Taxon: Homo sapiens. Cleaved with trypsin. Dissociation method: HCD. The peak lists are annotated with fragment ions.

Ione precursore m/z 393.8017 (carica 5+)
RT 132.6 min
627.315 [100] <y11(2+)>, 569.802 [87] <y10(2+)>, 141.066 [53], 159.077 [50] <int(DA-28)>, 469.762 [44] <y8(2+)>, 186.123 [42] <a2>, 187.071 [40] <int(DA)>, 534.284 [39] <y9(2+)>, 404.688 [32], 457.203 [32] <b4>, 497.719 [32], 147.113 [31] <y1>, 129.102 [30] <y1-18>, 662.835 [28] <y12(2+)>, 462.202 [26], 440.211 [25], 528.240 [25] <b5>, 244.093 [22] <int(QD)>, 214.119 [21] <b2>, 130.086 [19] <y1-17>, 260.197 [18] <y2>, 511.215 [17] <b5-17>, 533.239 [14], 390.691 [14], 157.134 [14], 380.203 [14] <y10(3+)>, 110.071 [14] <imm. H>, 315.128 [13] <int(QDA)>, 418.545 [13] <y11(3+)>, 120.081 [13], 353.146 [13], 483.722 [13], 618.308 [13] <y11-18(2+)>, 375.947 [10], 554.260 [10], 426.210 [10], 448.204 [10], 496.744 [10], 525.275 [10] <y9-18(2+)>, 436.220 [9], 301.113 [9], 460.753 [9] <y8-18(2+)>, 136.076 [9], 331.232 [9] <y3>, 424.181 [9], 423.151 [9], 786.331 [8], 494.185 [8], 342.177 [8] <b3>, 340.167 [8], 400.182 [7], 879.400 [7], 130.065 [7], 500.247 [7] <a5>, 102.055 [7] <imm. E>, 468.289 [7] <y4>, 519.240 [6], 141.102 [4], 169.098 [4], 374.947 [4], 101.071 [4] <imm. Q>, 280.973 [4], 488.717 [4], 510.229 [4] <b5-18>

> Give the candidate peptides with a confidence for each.
- NVQDAIADAEQRGEHALK - 99%